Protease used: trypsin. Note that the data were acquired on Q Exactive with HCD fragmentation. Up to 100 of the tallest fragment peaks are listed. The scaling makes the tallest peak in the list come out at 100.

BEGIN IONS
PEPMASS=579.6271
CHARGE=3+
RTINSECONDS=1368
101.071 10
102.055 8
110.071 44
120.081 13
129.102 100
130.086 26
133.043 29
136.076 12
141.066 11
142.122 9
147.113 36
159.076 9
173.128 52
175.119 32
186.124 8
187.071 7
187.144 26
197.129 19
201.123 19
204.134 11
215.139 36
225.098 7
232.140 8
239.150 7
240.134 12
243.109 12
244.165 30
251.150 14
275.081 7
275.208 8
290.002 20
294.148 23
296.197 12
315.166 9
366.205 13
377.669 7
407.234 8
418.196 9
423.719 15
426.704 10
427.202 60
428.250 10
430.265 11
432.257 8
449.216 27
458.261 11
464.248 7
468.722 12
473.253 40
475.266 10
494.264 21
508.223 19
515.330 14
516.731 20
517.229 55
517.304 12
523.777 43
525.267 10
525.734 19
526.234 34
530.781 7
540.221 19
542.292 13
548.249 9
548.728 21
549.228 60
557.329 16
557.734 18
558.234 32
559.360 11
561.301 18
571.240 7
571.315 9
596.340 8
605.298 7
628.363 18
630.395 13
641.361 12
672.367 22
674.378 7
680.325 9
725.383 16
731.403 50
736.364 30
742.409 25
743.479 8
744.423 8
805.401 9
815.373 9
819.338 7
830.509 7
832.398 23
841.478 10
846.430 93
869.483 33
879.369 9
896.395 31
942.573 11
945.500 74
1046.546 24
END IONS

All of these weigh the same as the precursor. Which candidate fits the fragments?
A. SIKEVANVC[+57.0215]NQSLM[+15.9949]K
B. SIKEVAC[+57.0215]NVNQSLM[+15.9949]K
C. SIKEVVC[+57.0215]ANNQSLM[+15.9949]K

A
Matching b and y ions: 12 for A, 9 for B and 8 for C.

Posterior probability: 99%
What each peak is:
| m/z | ion |
|---|---|
| 101.071 | imm. Q |
| 102.055 | imm. E |
| 129.102 | y(1)-H2O |
| 130.086 | y(1)-NH3 |
| 133.043 | imm. C(cam) |
| 147.113 | y(1) |
| 173.128 | a(2) |
| 201.123 | b(2) |
| 294.148 | y(2) |
| 407.234 | y(3) |
| 430.265 | a(4) |
| 458.261 | b(4) |
| 494.264 | y(4) |
| 557.329 | b(5) |
| 605.298 | y(5)-NH3 |
| 628.363 | b(6) |
| 672.367 | y(6)-CH4SO |
| 725.383 | b(7)-NH3 |
| 736.364 | y(6) |
| 742.409 | b(7) |
| 832.398 | y(7)-CH4SO |
| 841.478 | b(8) |
| 879.369 | y(7)-NH3 |
| 896.395 | y(7) |